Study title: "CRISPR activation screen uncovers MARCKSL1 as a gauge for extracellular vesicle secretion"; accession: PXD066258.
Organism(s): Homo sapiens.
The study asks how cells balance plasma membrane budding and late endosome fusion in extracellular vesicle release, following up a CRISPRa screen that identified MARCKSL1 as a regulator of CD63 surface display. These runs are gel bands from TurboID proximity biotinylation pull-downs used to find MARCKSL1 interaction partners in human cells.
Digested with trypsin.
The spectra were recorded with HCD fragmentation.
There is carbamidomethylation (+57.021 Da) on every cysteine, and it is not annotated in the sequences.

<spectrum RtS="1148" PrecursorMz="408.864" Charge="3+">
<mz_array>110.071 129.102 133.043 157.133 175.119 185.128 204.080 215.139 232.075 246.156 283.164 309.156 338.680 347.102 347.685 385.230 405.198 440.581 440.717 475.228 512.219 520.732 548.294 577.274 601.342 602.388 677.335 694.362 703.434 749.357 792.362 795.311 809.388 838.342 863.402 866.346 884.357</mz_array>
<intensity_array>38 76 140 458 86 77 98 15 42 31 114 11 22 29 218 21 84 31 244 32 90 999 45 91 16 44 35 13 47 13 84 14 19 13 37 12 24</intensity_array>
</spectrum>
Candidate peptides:
1) ALCADEYRAR (confident, 99%)
Mods: only the fixed ones; Intensity explained: 89%; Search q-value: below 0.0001; Order not fixed by the main ion series: Y7-R8
Fragment ions: 133.043 imm C(cam); 157.133 a2+; 175.119 y1+; 185.128 b2+; 204.080 int. CA-CO; 232.075 int. CA; 246.156 y2+; 283.164 y4++; 338.680 y5-H2O++; 347.102 int. CAD; 347.685 y5++; 385.230 y3-NH3+; 405.198 y6++; 440.717 y7++; 512.219 y8-NH3++; 520.732 y8++; 548.294 y4-NH3+; 577.274 y9++; 677.335 y5-NH3+; 694.362 y5+; 792.362 y6-NH3+; 809.388 y6+; 863.402 y7-NH3+